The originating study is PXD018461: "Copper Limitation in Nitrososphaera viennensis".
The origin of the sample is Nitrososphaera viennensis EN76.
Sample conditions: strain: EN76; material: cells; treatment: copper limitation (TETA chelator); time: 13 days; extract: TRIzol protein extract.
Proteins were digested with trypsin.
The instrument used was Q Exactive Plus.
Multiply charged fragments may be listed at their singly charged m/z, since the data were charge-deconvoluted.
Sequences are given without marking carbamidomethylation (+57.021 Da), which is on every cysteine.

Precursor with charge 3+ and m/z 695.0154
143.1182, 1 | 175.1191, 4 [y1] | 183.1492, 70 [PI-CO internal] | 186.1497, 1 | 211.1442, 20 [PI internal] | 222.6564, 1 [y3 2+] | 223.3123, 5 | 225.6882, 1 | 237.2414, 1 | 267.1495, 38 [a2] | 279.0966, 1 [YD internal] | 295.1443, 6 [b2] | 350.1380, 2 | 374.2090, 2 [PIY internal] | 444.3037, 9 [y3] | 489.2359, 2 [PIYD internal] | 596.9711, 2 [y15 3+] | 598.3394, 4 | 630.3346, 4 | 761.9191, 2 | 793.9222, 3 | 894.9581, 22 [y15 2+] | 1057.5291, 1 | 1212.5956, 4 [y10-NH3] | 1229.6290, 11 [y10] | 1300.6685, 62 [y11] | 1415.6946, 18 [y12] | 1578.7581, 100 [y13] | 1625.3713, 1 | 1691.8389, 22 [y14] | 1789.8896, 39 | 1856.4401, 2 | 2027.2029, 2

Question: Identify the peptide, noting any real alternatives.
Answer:
* FFPIYDAPAEEMLDRIR [near certain, 99%]